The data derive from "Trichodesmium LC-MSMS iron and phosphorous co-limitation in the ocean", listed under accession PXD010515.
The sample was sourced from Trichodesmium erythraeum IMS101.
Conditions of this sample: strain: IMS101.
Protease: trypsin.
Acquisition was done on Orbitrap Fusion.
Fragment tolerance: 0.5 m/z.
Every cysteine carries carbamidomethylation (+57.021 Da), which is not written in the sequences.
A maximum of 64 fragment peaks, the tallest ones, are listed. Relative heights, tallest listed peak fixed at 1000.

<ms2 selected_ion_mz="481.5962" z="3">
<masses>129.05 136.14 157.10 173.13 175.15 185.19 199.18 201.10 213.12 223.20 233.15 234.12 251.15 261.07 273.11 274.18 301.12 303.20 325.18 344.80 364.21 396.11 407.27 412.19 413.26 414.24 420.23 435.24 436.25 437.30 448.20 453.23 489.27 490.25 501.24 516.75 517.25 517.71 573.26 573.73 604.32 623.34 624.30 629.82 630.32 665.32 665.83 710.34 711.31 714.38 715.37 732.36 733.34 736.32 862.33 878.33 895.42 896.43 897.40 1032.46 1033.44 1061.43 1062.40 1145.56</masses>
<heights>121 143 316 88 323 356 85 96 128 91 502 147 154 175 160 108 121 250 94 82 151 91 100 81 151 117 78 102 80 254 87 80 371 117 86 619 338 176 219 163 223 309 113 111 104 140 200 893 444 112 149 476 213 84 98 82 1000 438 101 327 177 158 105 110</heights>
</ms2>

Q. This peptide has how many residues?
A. A total of 12 residues.

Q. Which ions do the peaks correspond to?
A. immonium Y = 136.14; a2 or y1-H2O = 157.10; y1 = 175.15; b2 = 185.19; y2 = 303.20; y7 2+ = 448.20; y4 = 489.27; y4 isotope = 490.25; y8 2+ = 516.75; y9 2+ = 573.26; y5 = 604.32; y10 2+ = 629.82; y11 2+ = 665.83; y6-H2O = 714.38; y6-NH3 = 715.37; y6 = 732.36; y6 isotope = 733.34; y7 = 895.42; y7 isotope = 896.43; y8 = 1032.46; y8 isotope = 1033.44; y9 = 1145.56

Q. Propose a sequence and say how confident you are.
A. IALLHYQDGEKR [0.99]

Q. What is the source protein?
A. Large ribosomal subunit protein uL2 (rplB, Q110B0), residues 91 to 102.

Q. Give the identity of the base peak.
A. Ion y7 is the peak at m/z 895.42: the last 7 residues (YQDGEKR), charge 1+.